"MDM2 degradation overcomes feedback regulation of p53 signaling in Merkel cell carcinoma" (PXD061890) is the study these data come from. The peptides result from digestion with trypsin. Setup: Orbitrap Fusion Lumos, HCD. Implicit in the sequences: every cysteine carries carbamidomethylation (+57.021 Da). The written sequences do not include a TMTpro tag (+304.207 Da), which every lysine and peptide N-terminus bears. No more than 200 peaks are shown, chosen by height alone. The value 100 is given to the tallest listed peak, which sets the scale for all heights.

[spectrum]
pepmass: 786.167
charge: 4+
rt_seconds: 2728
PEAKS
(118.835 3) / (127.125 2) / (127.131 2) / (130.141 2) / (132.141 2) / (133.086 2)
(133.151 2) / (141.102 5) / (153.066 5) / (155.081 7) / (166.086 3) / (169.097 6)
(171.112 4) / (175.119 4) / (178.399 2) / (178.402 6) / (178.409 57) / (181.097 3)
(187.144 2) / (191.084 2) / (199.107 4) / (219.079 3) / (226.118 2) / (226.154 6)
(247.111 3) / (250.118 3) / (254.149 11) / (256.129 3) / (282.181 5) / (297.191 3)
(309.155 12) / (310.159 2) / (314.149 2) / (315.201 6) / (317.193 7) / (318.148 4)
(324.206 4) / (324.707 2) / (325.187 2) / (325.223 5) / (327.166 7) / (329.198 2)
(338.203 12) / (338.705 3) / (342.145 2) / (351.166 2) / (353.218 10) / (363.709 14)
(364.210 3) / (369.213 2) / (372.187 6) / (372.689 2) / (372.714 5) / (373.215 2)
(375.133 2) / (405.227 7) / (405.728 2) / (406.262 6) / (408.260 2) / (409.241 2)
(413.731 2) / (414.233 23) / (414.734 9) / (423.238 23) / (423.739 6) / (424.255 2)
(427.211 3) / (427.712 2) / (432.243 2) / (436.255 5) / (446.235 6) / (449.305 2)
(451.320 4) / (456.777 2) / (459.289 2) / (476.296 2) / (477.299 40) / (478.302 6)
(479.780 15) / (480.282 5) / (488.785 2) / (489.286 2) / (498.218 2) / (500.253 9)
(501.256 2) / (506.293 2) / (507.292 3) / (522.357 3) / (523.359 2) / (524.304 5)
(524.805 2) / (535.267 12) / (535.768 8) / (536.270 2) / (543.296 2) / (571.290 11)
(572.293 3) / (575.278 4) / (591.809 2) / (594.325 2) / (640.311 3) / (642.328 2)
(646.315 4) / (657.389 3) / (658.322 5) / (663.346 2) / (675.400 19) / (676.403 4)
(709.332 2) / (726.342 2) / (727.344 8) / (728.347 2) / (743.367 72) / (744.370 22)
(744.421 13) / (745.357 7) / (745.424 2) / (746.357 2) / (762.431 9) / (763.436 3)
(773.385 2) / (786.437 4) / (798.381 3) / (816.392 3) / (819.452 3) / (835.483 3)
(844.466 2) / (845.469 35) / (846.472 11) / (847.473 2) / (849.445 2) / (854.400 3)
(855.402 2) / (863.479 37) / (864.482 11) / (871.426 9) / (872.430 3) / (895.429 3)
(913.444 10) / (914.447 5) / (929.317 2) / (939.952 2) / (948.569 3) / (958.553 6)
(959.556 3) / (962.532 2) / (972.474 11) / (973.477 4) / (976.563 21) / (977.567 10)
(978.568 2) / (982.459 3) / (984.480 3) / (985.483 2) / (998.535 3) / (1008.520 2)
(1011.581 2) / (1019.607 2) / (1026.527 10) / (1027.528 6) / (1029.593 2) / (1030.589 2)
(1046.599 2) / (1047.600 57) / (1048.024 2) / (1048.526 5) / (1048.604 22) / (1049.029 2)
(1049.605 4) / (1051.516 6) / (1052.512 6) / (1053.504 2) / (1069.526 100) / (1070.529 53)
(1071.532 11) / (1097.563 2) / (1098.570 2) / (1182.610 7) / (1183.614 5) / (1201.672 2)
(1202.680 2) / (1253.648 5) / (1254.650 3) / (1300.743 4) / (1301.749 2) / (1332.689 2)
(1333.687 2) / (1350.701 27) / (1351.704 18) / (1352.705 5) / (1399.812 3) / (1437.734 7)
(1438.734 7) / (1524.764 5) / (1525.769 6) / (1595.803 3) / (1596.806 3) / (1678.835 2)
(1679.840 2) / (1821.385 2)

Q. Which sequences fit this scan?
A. TAPTSTIAPGVVM[Oxidation]ASSPALPTQPAEEAAR
Certainty: confident, 99%

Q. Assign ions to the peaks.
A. 175.119: y1 +R | 317.193: y3 +AA | 446.235: y4 +E | 575.278: y5 +E | 646.315: y6 +A | 743.367: y7 +P | 372.187: y7^2+ | 871.426: y8 +Q | 972.474: y9 +T | 1069.526: y10 +P | 535.267: y10^2+ | 1182.610: y11 +L | 591.809: y11^2+ | 1253.648: y12 +A | 1350.701: y13 +P | 1437.734: y14 +S | 1524.764: y15 +S | 1595.803: y16 +A | 1048.024: y21^2+ | 406.262: b1 +T | 477.299: b2 +A | 675.400: b4 +PT | 762.431: b5 +S | 863.479: b6 +T | 976.563: b7 +I | 1047.600: b8 +A | 1201.672: b10 +PG | 1300.743: b11 +V | 1399.812: b12 +V | 726.342: y7-NH3 | 854.400: y8-NH3 | 427.211: y8-H2O^2+ | 1051.516: y10-H2O | 1332.689: y13-H2O | 1678.835: y17-CH4SO | 459.289: b2-H2O | 657.389: b4-H2O | 744.421: b5-H2O | 845.469: b6-H2O | 958.553: b7-H2O | 1029.593: b8-H2O | 449.305: a2 | 835.483: a6 | 948.569: a7 | 1019.607: a8 | 141.102: int(AP-CO) | 155.081: int(PG) | 169.097: int(AP) | 171.112: int(PT-CO) | 181.097: int(PT-H2O) | 191.084: int(M[Oxidation]A-CO) | 199.107: int(PT) | 219.079: int(M[Oxidation]A) | 226.118: int(QP) | 247.111: int(VM[Oxidation]) | 254.149: int(PGV) | 256.129: int(SPA) | 282.181: int(IAP) | 309.155: int(PTQ-H2O) | 318.148: int(VM[Oxidation]A) | 325.187: int(APGV) | 327.166: int(PTQ) | 353.218: int(PGVV) | 369.213: int(SPAL) | 480.282: int(PALPT) | 498.218: int(PAEEA) | 500.253: int(PGVVM[Oxidation]) | 571.290: int(PGVVM[Oxidation]A) | 127.125: tag reporter | 127.131: tag reporter | 130.141: tag reporter | 132.141: tag reporter | 133.151: tag reporter | 310.159: int(PTQ-H2O) iso1 | 372.689: y7^2+ iso1 | 427.712: y8-H2O^2+ iso1 | 478.302: b2 iso1 | 501.256: int(PGVVM[Oxidation]) iso1 | 535.768: y10^2+ iso1 | 536.270: y10^2+ iso2 | 572.293: int(PGVVM[Oxidation]A) iso1 | 676.403: b4 iso1 | 744.370: y7 iso1 | 745.424: b5-H2O iso1 | 763.436: b5 iso1 | 846.472: b6-H2O iso1 | 847.473: b6-H2O iso2 | 855.402: y8-NH3 iso1 | 864.482: b6 iso1 | 872.430: y8 iso1 | 959.556: b7-H2O iso1 | 973.477: y9 iso1 | 977.567: b7 iso1 | 978.568: b7 iso2 | 1030.589: b8-H2O iso1 | 1048.604: b8 iso1 | 1049.605: b8 iso2 | 1052.512: y10-H2O iso1 | 1070.529: y10 iso1 | 1071.532: y10 iso2 | 1183.614: y11 iso1 | 1202.680: b10 iso1 | 1254.650: y12 iso1 | 1301.749: b11 iso1 | 1333.687: y13-H2O iso1 | 1351.704: y13 iso1 | 1352.705: y13 iso2 | 1438.734: y14 iso1 | 1525.769: y15 iso1 | 1596.806: y16 iso1 | 1679.840: y17-CH4SO iso1

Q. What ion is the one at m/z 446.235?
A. The ion y4 gives the peak at m/z 446.235; it corresponds to the last 4 residues (EAAR), charge 1+.

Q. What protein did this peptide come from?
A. Cyclic AMP-responsive element-binding protein 1 (CREB1, P16220), residues 242 to 270.

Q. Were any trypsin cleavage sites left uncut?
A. None.

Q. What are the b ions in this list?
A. b1, b2, b4, b5, b6, b7, b8, b10, b11 and b12.